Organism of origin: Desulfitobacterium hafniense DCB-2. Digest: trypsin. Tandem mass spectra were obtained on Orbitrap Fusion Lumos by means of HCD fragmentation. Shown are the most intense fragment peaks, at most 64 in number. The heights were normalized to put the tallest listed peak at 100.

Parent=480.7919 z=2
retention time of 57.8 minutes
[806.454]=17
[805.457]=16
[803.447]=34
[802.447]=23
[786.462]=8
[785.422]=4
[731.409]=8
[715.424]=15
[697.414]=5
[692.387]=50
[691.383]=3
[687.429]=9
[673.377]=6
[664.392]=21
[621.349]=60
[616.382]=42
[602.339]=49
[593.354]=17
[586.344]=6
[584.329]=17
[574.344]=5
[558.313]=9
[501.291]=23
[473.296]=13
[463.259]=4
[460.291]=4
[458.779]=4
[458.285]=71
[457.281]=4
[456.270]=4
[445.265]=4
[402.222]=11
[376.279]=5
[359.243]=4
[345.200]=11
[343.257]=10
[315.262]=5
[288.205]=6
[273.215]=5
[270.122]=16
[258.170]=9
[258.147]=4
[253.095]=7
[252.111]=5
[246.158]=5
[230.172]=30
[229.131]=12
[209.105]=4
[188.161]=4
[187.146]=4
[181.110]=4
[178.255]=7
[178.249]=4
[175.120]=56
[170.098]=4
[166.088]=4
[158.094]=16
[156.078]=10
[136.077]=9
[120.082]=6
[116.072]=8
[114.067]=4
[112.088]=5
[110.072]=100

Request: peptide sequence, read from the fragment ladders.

The precursor at m/z 480.7919 with charge 2+ has a neutral mass of 959.569 Da.

Take water plus a proton (19.018) as the start and read the y series from the C-terminus:
y1 175.120: +156.102 = R
y2 246.158: +71.038 = A
y3 359.243: +113.085 = L/I
y4 460.291: +101.048 = T
y? 616.382: +156.091 = a gap, perhaps R, or G + V
The last y ion falls 344.19 short of MH+, which corresponds to D with the terminal +229.16

b series read N-terminus first; origin at a proton (1.007):
b1 345.200: +344.193 = D with the terminal +229.16
b2 402.222: +57.022 = G
b3 501.291: +99.069 = V
b4 602.339: +101.048 = T
b5 715.424: +113.085 = L/I
b6 786.462: +71.038 = A
MH+ less water exceeds the last b ion by 156.10, corresponding to R

The matching peptide is (tmt)-DGVTIAR; 959.560 Da is its calculated mass. The masses do not tell L from I, so that choice is not read from the ladders.

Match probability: 99%
Peak assignments: y1 at 175.120, b4 at 602.339, y6 at 616.382, tag ion at 230.172, b3 at 501.291, b4-H2O at 584.329, y1-NH3 at 158.094, b5 at 715.424, a3 at 473.296, y2-NH3 at 229.131, b2 at 402.222, b1 at 345.200, a5 at 687.429, b6 at 786.462, a4 at 574.344, b5-H2O at 697.414, y2 at 246.158, immonium R-NH3 at 112.088, y4 at 460.291, int. GVT at 258.147, y3 at 359.243